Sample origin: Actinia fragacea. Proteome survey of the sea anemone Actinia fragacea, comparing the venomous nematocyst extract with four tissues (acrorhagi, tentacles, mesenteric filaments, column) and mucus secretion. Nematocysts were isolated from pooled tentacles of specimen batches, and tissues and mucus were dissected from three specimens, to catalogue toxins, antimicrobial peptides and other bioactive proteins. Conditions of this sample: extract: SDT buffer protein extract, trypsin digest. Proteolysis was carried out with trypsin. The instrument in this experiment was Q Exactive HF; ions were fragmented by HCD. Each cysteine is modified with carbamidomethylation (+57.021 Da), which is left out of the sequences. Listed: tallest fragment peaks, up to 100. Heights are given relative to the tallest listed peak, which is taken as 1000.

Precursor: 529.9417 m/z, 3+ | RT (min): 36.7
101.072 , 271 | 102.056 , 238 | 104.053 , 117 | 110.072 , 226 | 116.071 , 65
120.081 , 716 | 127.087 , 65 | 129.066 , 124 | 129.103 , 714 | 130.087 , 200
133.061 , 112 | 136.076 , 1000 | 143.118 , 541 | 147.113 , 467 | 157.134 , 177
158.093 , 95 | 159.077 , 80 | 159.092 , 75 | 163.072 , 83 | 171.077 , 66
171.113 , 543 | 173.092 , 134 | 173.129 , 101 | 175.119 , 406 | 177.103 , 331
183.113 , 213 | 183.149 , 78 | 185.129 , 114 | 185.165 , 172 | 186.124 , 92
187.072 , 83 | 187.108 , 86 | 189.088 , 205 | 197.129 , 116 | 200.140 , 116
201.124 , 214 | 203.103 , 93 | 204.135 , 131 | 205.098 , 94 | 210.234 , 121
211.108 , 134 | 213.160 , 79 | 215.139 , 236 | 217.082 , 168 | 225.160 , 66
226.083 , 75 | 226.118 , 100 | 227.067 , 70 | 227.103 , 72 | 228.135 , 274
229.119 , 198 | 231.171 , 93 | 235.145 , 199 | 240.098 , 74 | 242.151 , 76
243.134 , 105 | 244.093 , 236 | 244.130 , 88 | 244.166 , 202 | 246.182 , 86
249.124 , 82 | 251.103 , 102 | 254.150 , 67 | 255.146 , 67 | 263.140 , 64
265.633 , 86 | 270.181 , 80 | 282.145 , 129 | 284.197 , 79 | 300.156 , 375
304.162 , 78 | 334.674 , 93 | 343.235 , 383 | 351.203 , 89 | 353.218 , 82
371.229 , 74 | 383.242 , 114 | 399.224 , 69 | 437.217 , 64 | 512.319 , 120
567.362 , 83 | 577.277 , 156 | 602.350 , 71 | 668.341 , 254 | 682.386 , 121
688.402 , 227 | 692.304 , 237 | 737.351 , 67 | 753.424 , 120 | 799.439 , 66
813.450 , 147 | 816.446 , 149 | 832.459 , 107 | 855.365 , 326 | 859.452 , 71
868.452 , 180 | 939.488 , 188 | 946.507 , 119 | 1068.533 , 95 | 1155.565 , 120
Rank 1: VAVYSEADADALHVK
P(correct): 0.99
Elemental formula: C70H110N18O24 | Error: +5.8 ppm | Matched intensity: 33% | Bonds covered: 12 of 14 | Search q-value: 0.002 | Observed mass: 1586.803 Da | Peptide ends: one end was not made by the enzyme | Order taken from the database: V1-A2, A11-L12
Identified fragments: imm Y at 136.076 | y1-H2O at 129.103 | b2 at 171.113 | a2 at 143.118 | y1 at 147.113 | int. DAL at 300.156 | imm E at 102.056 | imm H at 110.072 | y1-NH3 at 130.087 | y9 at 939.488 | y8 at 868.452 | y6 at 682.386 | y11 at 1155.565 | y7 at 753.424 | y3 at 383.242 | y10 at 1068.533 | y2 at 246.182 | y5 at 567.362 | b3 at 270.181 | int. DALH at 437.217